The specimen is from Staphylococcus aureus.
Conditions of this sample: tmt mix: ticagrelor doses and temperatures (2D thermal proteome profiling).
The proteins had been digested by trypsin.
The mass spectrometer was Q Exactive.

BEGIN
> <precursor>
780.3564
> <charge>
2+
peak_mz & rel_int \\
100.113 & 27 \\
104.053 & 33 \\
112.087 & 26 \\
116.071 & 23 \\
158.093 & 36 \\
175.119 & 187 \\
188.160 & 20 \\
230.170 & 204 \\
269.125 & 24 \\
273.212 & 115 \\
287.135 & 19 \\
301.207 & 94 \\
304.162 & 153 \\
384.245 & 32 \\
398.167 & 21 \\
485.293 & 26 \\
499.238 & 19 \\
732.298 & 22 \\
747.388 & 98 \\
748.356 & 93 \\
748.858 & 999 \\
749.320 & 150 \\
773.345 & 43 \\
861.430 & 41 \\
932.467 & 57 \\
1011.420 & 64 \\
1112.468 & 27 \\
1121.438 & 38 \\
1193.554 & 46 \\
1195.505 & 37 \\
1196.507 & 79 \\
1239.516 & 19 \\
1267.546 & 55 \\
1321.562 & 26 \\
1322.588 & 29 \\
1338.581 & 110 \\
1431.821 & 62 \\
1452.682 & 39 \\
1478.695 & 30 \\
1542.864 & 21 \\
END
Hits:
#1 [TMT6plex]-AM[Oxidation]TFDNAMEER: 99%
Theoretical neutral mass: 1558.6959 Da
Matched intensity: 47%
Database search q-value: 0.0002
Neutral mass: 1558.698 Da
Stretches of unproven order: F4-D5, N6-E9
Ion assignments: y1 at 175.119 | y2 at 304.162 | y6 at 749.320 | y8 at 1011.420 | y9 at 1112.468 | b1 at 301.207 | y1-NH3 at 158.093 | y2-NH3 at 287.135 | y6-NH3 at 732.298 | y10-CH4SO at 1195.505 | b2-CH4SO at 384.245 | b3-CH4SO at 485.293 | b5-CH4SO at 747.388 | b6-CH4SO at 861.430 | b7-CH4SO at 932.467 | b9-NH3 at 1239.516 | a1 at 273.212 | p-CH4SO++ at 748.356 | immonium M at 104.053 | immonium R-NH3 at 112.087 | cleaved tag at 230.170